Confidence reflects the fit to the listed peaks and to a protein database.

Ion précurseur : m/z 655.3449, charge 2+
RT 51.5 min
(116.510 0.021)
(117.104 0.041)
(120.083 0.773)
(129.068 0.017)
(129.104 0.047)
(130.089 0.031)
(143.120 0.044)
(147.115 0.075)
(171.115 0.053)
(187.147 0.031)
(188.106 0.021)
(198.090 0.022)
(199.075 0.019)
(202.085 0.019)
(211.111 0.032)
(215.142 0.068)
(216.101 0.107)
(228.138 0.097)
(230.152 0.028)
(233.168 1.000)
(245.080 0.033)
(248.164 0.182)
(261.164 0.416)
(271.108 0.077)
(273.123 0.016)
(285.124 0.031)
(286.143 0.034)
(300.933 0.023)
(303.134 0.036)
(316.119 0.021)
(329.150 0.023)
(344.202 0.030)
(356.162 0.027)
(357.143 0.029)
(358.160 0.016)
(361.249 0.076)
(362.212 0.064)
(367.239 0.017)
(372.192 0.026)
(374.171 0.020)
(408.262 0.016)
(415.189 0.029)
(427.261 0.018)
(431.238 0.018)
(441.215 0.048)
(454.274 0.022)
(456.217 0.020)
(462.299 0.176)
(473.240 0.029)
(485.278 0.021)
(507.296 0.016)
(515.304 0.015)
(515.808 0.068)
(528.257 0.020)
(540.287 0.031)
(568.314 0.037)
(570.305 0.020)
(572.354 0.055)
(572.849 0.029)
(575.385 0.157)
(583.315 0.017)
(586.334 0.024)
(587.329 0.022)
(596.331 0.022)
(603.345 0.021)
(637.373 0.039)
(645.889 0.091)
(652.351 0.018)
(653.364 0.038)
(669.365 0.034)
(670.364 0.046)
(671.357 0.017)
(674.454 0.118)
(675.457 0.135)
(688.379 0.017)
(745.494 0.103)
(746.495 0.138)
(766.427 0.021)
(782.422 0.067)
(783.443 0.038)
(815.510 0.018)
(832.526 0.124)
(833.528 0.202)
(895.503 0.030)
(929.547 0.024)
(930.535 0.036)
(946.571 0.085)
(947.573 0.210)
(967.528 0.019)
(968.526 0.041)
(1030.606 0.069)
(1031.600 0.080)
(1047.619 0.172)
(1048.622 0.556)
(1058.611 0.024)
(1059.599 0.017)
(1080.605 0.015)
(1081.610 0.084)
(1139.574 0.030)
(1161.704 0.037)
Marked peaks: 271.108 = y2+, 441.215 = y4+, 540.287 = y5+, 653.364 = y6+, 782.422 = y7+, 895.503 = y8+, 1139.574 = y10+, 171.115 = b2+, 286.143 = b3+, 415.189 = b4+, 143.120 = a2+
Interpretation: VADEIEIVGIHD (highly likely, 90%)
Chemical formula: C57H92N14O21 | Precursor mass error: +14.6 ppm | Explained intensity: 6% | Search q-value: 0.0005 | Precursor neutral mass: 1308.675 Da | Cleavage: one end was not made by the enzyme | Residues the ladder does not order: V1-A2, G9-I10, H11-D12

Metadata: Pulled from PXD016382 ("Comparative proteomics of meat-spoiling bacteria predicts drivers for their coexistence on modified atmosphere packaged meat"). The sample: material: bacterial cells; medium: meat simulation medium; time: exponential growth phase. Digest: trypsin. Fragmentation: HCD; instrument: Q Exactive HF-X.